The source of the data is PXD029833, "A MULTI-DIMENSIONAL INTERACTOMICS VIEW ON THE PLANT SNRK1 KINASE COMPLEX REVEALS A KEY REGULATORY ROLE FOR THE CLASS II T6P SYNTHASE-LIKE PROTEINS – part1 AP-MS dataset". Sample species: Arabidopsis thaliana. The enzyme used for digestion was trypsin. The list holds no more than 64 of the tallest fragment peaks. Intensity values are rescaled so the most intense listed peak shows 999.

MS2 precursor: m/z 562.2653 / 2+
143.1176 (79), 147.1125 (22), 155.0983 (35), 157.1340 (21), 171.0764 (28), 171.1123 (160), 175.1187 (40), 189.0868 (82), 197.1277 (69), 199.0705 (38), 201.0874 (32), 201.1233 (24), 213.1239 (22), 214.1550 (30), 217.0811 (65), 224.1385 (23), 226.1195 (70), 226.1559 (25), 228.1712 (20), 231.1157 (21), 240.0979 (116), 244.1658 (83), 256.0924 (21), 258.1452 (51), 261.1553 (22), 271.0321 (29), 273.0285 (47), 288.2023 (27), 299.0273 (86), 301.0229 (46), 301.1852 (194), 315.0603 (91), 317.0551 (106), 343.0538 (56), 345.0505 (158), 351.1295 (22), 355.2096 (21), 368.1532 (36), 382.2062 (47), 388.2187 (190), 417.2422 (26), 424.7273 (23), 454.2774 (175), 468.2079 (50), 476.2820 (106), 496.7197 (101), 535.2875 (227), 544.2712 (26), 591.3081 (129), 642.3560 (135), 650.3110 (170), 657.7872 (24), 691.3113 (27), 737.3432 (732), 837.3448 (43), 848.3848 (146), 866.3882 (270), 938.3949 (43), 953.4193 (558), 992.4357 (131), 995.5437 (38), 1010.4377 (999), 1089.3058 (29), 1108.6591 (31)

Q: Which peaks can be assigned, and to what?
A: 147.1125 is y1 +K, 244.1658 is y2 +P, 301.1852 is y3 +G, 388.2187 is y4 +S, 535.2875 is y5 +F, 650.3110 is y6 +D, 737.3432 is y7 +S, 866.3882 is y8 +E, 953.4193 is y9 +S, 1010.4377 is y10 +G, 171.1123 is b2 +LG, 258.1452 is b3 +S, 226.1559 is y2-H2O, 848.3848 is y8-H2O, 468.2079 is y9-H2O 2+, 992.4357 is y10-H2O, 496.7197 is y10-H2O 2+, 143.1176 is a2, 189.0868 is int. SE-CO, 199.0705 is int. SE-H2O, 217.0811 is int. SE

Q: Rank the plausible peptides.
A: LGSESDFSGPK
ID confidence: 99%

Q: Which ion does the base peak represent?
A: The annotation at m/z 1010.4377 is y10, which stands for the last 10 residues (GSESDFSGPK), charge 1+.

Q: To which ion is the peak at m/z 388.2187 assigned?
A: m/z 388.2187 is due to y4, that is, the last 4 residues (SGPK), charge 1+.